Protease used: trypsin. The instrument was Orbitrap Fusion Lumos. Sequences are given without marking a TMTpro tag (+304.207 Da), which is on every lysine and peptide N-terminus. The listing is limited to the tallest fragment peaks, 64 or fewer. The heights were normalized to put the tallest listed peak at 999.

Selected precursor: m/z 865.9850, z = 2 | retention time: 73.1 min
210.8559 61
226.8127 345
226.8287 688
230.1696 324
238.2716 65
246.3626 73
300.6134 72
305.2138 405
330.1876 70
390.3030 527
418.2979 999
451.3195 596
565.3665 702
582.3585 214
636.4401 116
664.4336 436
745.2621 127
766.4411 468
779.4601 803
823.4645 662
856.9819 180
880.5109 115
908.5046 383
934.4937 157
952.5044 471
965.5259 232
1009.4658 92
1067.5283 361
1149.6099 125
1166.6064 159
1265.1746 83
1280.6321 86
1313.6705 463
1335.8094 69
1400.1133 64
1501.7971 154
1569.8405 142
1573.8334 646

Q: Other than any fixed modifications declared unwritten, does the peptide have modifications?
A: No modifications to list.

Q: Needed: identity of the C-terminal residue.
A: That is lysine (K).

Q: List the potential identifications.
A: IFVDEGPSMK
How sure: 99%
Lower-ranked matches: -

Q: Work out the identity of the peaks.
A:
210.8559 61 ?
226.8127 345 ?
226.8287 688 ?
230.1696 324 ?
238.2716 65 ?
246.3626 73 ?
300.6134 72 ?
305.2138 405 whole tag
330.1876 70 ?
390.3030 527 a1
418.2979 999 b1
451.3195 596 y1
565.3665 702 b2
582.3585 214 y2
636.4401 116 a3
664.4336 436 b3
745.2621 127 ?
766.4411 468 y4
779.4601 803 b4
823.4645 662 y5
856.9819 180 parent-H2O(2+)
880.5109 115 a5
908.5046 383 b5
934.4937 157 y6-H2O
952.5044 471 y6
965.5259 232 b6
1009.4658 92 ?
1067.5283 361 y7
1149.6099 125 b8
1166.6064 159 y8
1265.1746 83 ?
1280.6321 86 ?
1313.6705 463 y9
1335.8094 69 ?
1400.1133 64 ?
1501.7971 154 ?
1569.8405 142 ?
1573.8334 646 ?

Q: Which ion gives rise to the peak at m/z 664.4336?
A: Assignment for m/z 664.4336: b3, i.e. the first 3 residues (IFV), charge 1+.